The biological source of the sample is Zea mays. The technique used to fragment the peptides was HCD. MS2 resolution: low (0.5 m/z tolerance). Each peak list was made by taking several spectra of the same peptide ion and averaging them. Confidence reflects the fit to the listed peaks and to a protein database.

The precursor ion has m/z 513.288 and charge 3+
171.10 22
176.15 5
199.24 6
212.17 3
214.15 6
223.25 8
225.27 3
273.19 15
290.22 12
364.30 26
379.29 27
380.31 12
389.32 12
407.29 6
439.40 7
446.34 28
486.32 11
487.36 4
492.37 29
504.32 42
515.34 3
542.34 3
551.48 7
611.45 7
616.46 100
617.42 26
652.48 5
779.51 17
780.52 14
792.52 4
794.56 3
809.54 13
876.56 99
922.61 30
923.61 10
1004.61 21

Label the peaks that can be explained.
* 616.46 = y6
* 876.56 = y8
* 922.61 = b8
* 446.34 = y4
* 379.29 = b4-H2O
* 617.42 = y6 M+1
* 171.10 = b2
* 1004.61 = y9
* 779.51 = y7
* 273.19 = y2-NH3
* 389.32 = y3
* 290.22 = y2
* 486.32 = y5-NH3
* 923.61 = b8 M+1
* 199.24 = b4++
* 487.36 = y5-NH3 M+1

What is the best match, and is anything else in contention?
- GLLLHQPYLGGVDR (99%)

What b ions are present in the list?
b2, b4 and b8.